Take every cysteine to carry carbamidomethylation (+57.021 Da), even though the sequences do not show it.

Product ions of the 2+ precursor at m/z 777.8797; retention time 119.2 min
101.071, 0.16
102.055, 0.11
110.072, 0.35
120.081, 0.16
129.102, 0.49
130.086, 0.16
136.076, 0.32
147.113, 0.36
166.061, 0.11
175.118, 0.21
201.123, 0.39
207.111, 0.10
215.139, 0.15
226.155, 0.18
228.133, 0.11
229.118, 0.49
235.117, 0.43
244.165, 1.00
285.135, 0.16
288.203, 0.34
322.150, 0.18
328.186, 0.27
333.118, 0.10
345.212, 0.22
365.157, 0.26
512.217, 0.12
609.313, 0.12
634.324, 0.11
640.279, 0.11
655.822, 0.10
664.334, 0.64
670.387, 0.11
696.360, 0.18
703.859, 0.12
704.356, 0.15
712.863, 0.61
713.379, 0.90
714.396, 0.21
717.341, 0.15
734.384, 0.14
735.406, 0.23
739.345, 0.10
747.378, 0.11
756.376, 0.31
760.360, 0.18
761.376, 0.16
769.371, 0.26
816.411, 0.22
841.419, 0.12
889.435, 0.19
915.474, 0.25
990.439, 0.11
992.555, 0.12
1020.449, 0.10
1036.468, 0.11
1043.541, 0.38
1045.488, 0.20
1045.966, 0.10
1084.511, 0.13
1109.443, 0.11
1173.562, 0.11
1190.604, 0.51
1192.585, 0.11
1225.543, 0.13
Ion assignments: 101.071 imm(Q), 102.055 imm(E), 110.072 imm(H), 120.081 imm(F), 129.102 y(1)-H2O, 130.086 y(1)-NH3, 147.113 y(1), 226.155 y(2)-H2O, 228.133 internal-QV, 235.117 internal-PH, 244.165 y(2), 285.135 internal-HF, 328.186 y(3)-NH3, 345.212 y(3), 365.157 b(3), 609.313 internal-PHFQV, 640.279 b(5), 655.822 y(11)-NH3++, 664.334 y(11)++, 703.859 y(12)-H2O++, 704.356 y(12)-NH3++, 712.863 y(12)++, 717.341 y(6), 739.345 b(6), 769.371 prec-NH3++, 816.411 y(7), 915.474 y(8), 1043.541 y(9), 1190.604 y(10)
Possible identities:
1) [Carbamyl]-SPHFQVVNEETPK: 0.90
Mods: carbamylation on the N-terminus
Theoretical neutral mass: 1553.7474 Da
Mass error: -1.7 ppm
Matched intensity: 54%
Cleavages seen: 10 of 12
Protein match: Rab GTPase-activating protein 1 (RABGAP1, Q9Y3P9)
Protein positions: 389-401
Observed mass: 1553.745 Da
Residues whose order the peaks leave open: N8-E10

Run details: Origin (species): Homo sapiens. The sample: material: cell line; strain: SNU119. Enzyme used for proteolysis: trypsin. Fragment ions were generated by HCD.